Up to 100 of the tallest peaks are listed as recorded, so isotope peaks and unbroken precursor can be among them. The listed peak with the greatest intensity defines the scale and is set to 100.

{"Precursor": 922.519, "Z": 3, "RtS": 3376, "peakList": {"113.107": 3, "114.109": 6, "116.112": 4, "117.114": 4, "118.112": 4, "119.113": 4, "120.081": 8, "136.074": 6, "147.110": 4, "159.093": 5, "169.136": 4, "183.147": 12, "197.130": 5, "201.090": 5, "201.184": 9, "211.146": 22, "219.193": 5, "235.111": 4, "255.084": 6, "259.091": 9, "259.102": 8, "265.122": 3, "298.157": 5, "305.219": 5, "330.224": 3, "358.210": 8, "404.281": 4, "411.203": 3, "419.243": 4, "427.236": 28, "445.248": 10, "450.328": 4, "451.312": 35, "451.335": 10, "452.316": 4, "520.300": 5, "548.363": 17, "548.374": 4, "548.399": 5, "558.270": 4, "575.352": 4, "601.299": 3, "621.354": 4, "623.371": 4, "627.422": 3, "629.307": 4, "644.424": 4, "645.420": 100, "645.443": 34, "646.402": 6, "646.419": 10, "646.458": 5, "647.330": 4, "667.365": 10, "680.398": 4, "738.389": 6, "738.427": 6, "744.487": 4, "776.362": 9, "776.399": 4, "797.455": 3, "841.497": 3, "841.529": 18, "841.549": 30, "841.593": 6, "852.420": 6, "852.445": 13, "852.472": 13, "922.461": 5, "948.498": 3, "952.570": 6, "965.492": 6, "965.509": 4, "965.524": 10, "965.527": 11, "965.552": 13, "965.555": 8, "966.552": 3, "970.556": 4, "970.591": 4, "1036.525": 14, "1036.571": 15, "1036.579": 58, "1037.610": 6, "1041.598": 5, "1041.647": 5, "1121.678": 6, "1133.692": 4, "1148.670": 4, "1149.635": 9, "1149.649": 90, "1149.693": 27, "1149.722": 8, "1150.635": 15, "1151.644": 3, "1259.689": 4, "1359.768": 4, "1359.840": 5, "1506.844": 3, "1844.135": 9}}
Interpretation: [+304.2054]-NTFANLALPLFSMAEPVPPK[+304.2054], 99%
Chemical formula: C115[13C]14H205N29[15N]2O33S | Calculated mass: 2764.5447 Da | Share of listed intensity explained: 40% | Cleavages seen: 14 of 19 | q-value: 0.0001
Marked peaks:
113.107  reporter ion
114.109  reporter ion
116.112  reporter ion
117.114  reporter ion
118.112  reporter ion
119.113  reporter ion
358.210  int PLF
451.312  y1
452.316  y1 isotope
520.300  b2
548.374  y2
621.354  y9-H2O²⁺
645.420  y3
646.419  y3 isotope
667.365  b3
744.487  y4
841.549  y5
852.445  b5
948.498  b6-NH3
952.570  y6-H2O
965.527  b6
970.591  y6
1036.571  b7
1149.649  b8
1259.689  y9
1359.768  b10
1506.844  b11

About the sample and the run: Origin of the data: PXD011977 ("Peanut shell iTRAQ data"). Sample: Arachis hypogaea. Sample details: run type: fraction series; material: shell; extract: high-pH reversed-phase peptide fraction; itraq channels: mixed treatment conditions. Enzyme used for proteolysis: trypsin. MS instrument: TripleTOF 5600.